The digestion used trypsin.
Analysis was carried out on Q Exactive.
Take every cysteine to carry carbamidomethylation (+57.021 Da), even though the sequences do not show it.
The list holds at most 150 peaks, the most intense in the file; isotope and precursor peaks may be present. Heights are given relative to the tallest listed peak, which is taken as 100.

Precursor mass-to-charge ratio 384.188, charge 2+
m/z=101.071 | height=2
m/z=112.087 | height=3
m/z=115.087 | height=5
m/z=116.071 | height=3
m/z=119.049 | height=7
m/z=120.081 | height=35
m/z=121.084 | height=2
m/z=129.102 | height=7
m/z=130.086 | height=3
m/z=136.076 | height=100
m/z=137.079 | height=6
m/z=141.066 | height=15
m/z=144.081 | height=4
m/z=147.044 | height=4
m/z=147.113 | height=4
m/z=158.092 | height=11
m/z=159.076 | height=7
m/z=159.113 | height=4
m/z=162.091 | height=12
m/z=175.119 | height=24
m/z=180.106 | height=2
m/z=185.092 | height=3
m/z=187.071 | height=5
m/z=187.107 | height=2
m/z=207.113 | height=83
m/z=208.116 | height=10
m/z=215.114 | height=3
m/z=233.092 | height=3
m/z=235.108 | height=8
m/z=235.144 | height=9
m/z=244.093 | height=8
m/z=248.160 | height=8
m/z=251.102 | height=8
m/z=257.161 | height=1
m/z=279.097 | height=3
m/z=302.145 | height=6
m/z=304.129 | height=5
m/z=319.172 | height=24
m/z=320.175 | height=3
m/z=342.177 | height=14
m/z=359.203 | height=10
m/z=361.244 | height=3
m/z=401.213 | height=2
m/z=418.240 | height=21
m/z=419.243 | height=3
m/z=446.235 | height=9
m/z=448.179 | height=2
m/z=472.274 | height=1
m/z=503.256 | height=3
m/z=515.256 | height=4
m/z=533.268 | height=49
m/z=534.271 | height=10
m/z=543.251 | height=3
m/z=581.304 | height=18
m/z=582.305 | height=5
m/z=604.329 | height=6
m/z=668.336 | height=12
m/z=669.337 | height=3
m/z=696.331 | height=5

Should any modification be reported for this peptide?
Modifications to report: none.

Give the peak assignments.
a2 207.113, y5 533.268, immonium F 120.081, y1 175.119, y3-17 342.177, y1-17 158.092, y5 13C 534.271, y3 359.203, a2 13C 208.116, y4 446.235, b2 235.108, b3-18 304.129, y5-18 515.256, immonium R-17 112.087, int(SP) 185.092, immonium F 13C 121.084

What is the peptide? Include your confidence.
SFSSPSR
Estimated confidence: good

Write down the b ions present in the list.
b2.